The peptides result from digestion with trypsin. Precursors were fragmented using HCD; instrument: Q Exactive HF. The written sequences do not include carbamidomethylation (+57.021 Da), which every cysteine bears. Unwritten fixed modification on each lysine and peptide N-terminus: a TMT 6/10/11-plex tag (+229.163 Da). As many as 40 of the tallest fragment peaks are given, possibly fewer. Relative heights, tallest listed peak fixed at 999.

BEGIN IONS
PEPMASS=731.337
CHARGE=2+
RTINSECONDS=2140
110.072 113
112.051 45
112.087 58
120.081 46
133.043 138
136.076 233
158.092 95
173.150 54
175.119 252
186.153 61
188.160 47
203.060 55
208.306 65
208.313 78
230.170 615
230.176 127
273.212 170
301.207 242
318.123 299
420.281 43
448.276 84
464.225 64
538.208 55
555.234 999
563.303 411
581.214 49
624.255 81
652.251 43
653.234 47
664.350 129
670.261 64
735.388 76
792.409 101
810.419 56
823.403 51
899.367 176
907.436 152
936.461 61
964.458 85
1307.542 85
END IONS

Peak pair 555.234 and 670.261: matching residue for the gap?
With a residue mass of 115.027, asparagine (N) with deamidation matches the gap of 115.027.

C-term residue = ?
It is arginine (R).

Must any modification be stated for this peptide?
Yes, record deamidation on N7.

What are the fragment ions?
{"y1": 175.119, "y4": 555.234, "y5": 670.261, "y8": 899.367, "b1": 301.207, "b2": 448.276, "b3": 563.303, "b4": 664.350, "b5": 735.388, "b6": 792.409, "b7": 907.436, "b8": 964.458, "y1-NH3": 158.092, "y2-NH3": 318.123, "y4-NH3": 538.208, "y5-NH3": 653.234, "a1": 273.212, "a2": 420.281, "a8": 936.461, "imm(R-NH3)": 112.087, "imm(F)": 120.081, "imm(C(cam))": 133.043, "imm(Y)": 136.076, "whole tag": 230.170}

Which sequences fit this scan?
AFDTAGN(+0.98)GYCR
Est. probability: 0.99

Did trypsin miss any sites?
Missed sites: 0.

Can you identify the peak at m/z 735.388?
The peak at m/z 735.388 belongs to b5, i.e. the first 5 residues (AFDTA), charge 1+.

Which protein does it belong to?
Fatty acid synthase (FASN, P49327), residues 214 to 224.

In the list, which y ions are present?
y1, y4, y5 and y8.